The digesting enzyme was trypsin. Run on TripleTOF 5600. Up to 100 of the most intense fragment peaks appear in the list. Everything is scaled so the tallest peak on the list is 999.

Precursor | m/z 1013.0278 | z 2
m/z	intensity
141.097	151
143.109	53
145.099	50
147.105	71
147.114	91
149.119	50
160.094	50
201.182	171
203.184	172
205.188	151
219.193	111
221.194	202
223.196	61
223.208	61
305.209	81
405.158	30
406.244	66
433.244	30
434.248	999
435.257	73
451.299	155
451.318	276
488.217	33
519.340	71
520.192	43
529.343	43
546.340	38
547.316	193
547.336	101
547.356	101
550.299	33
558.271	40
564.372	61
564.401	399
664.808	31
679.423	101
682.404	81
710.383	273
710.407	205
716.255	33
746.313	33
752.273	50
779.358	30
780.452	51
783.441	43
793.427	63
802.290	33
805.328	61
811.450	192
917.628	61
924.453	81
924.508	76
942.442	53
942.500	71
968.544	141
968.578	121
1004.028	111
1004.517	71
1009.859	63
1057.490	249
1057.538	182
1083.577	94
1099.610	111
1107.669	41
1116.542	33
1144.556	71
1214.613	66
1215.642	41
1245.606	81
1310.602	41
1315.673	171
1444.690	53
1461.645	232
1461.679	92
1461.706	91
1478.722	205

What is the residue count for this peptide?
Residue count: 12.

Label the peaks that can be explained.
451.318	y(1)
564.401	y(2)
679.423	y(3)
968.544	y(6)
1083.577	y(7)
1214.613	y(8)
1315.673	y(9)
1478.722	y(10)
434.248	b(1)
547.336	b(2)
710.407	b(3)
811.450	b(4)
942.500	b(5)
1057.538	b(6)
1144.556	b(7)
1245.606	b(8)
1461.679	b(10)
1461.706	y(10)-NH3
793.427	b(4)-H2O
519.340	a(2)
682.404	a(3)
1004.028	precursor-H2O²⁺
1004.517	precursor-NH3²⁺

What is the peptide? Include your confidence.
[iTRAQ8plex]-EIYTMDSTTDIK[iTRAQ8plex] [confident]